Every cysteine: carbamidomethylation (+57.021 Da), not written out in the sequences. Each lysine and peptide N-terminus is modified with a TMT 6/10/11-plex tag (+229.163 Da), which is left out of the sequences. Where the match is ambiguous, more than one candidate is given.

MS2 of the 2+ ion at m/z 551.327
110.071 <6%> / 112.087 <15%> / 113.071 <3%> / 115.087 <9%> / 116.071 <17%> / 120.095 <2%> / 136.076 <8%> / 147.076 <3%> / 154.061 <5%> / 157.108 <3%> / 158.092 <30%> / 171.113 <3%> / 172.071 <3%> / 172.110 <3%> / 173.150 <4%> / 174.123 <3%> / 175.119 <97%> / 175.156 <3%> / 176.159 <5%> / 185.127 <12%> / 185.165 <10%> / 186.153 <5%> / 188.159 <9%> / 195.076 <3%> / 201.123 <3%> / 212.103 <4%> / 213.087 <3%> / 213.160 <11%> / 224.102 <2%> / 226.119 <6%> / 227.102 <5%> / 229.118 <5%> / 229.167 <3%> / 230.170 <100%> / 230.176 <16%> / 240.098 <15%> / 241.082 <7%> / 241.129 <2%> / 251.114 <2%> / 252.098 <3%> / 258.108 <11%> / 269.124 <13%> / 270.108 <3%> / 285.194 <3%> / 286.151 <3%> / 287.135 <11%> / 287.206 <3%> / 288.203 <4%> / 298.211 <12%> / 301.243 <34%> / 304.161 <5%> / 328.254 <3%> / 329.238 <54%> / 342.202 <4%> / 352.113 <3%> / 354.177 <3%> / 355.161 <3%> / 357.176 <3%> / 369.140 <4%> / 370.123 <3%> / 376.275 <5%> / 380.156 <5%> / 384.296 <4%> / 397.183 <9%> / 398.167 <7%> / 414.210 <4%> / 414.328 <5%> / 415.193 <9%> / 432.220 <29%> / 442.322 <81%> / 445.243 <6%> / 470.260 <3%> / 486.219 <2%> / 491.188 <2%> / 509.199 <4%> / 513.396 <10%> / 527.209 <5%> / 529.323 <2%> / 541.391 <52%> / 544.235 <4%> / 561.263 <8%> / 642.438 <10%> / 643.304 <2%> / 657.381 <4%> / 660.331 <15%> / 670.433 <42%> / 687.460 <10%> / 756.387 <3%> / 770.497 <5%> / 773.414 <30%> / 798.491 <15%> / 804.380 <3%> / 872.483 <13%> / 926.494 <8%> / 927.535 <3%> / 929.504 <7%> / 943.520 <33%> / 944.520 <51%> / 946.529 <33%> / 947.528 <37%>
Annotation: 175.12 y1+ +R, 304.16 y2+ +E, 432.22 y3+ +Q, 561.26 y4+ +E, 660.33 y5+ +V, 773.41 y6+ +L, 329.24 b1+ +V, 442.32 b2+ +L, 541.39 b3+ +V, 670.43 b4+ +E, 798.49 b5+ +Q, 927.54 b6+ +E, 157.11 y1-H2O+, 158.09 y1-NH3+, 286.15 y2-H2O+, 287.14 y2-NH3+, 414.21 y3-H2O+, 415.19 y3-NH3+, 544.24 y4-NH3+, 643.30 y5-NH3+, 756.39 y6-NH3+, 301.24 a1+, 414.33 a2+, 513.40 a3+, 642.44 a4+, 770.50 a5+, 185.17 internal-LV-CO, 201.12 internal-VE-CO, 213.16 internal-LV, 229.12 internal-VE, 240.10 internal-EQ-H2O, 258.11 internal-EQ, 342.20 internal-LVE, 357.18 internal-VEQ, 470.26 internal-LVEQ, 486.22 internal-VEQE, 112.09 Imm-R-NH3, 230.17 tag ion
Potential peptides:
- VLVEQER [99%]
PTMs: only the fixed ones
Theoretical neutral mass: 1100.6393 Da
Intensity explained: 62%
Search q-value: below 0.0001
Taxon: Homo sapiens
Neutral mass: 1100.639 Da
Residues the ladder does not order: none

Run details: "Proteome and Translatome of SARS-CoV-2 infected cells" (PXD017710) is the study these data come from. organism=Homo sapiens. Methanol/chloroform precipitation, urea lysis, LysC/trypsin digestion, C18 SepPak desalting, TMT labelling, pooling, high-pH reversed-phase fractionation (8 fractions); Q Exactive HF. Sample details: run type: fraction series; material: cells; fraction: 2. The sample was digested using trypsin. Instrument: Q Exactive HF (fragmentation by HCD).